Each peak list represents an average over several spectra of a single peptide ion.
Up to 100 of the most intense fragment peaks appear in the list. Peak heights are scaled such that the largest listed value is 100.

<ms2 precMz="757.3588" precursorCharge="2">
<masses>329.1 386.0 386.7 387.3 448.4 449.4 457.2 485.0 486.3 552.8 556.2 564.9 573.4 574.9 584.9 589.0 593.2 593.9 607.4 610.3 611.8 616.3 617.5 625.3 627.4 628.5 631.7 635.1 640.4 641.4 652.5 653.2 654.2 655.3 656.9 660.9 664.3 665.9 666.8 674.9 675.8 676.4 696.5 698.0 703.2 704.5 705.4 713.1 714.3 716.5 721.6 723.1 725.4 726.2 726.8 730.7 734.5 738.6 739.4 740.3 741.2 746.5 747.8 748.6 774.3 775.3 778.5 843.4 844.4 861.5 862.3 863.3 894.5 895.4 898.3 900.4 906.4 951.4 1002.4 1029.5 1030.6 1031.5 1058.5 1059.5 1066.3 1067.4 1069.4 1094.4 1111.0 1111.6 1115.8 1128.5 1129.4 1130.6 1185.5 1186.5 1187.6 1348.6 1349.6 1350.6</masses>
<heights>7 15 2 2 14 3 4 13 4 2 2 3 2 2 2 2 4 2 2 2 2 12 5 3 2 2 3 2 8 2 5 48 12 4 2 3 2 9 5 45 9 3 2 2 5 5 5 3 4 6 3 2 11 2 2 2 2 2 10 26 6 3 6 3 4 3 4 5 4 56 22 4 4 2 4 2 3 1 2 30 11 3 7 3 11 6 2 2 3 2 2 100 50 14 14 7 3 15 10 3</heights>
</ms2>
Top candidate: YAGRPASASPAVGYM(+15.99)
Match probability: 0.99
Mods: oxidation on M15; Elemental formula: C66H100N18O21S; Bond coverage: 12 of 14; Protein match: 2-oxoglutarate dehydrogenase E1 component (sucA, P0AFG3); Protein's organism: Escherichia coli; Order not shown by the fragments: Y1-A2, P5-A6
Fragment ions: 1128.5 [b12] | 861.5 [b9] | 1129.4 [b12 M+1] | 653.2 [y6] | 674.9 [b14^2] | 1029.5 [b11] | 740.3 [y7] | 1348.6 [b14] | 386.0 [y3] | 1185.5 [b13] | 485.0 [y4] | 616.3 [b6] | 654.2 [y6 M+1] | 1066.3 [y11] | 1030.6 [b11 M+1] | 1349.6 [b14 M+1] | 665.9 [b14-H2O^2] | 640.4 [y13^2] | 329.1 [y2] | 1186.5 [b13 M+1] | 1067.4 [y11 M+1] | 741.2 [y7 M+1] | 843.4 [b9-H2O] | 703.2 [b7] | 774.3 [b8] | 898.3 [y9] | 611.8 [y12^2] | 556.2 [y5] | 951.4 [y10-H2O]

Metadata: This sample is of Escherichia coli origin. MS/MS fragmentation: CID. Expect fragment mass errors of up to 0.5 m/z.